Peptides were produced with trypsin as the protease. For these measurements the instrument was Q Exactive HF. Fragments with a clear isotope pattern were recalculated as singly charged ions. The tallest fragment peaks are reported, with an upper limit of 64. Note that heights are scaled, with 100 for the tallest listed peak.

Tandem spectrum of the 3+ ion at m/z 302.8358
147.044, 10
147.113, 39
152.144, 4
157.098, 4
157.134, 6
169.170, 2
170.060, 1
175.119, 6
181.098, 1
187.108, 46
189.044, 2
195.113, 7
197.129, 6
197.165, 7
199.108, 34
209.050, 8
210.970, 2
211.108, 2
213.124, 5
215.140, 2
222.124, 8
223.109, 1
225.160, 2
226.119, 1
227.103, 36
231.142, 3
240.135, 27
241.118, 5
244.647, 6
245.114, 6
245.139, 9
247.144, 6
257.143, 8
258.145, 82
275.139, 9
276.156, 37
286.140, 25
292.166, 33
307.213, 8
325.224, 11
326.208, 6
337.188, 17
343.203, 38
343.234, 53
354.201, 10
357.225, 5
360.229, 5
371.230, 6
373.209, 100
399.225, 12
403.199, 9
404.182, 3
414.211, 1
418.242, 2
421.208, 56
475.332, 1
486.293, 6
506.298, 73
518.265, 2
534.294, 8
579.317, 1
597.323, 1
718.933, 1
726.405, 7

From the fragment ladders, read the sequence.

The precursor is at m/z 302.8358, its charge is 3+, and its neutral mass is 905.486 Da.

y-ion series, C-terminus onward, starting at 19.018 (water plus a proton):
y1 147.113: +128.095 = K
y2 276.156: +129.043 = E
y3 373.209: +97.053 = P
y4 486.293: +113.084 = L/I
Step from the last y ion to MH+: 420.20 = a gap, left open

The b series is read from the N-terminus and starts from a proton (1.007):
b2 292.166: +291.159 = a gap (could be K + Y, in either order)
b3 421.208: +129.042 = E
b4 534.294: +113.086 = L/I
Gap from the last b ion to MH+ - H2O: 354.19 = a gap, left open

Putting the steps together: [291.159 Da]ELPEK. This is not a full sequence. Read L as L or I.

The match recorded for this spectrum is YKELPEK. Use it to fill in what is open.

YK accounts for the 291.159 gap (calc. 291.158).
Whole peptide: calculated 905.486 Da, measured 905.486.

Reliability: 0.99
Interpreted peaks:
- 147.113: y1
- 276.156: y2
- 373.209: y3
- 187.108: y3++
- 486.293: y4
- 292.166: b2
- 421.208: b3
- 211.108: b3++
- 534.294: b4
- 258.145: y2-H2O
- 597.323: y5-H2O
- 726.405: y6-NH3
- 275.139: b2-NH3
- 403.199: b3-H2O
- 404.182: b3-NH3
- 506.298: a4
- 199.108: PE-CO internal
- 227.103: PE internal
- 371.230: KEL internal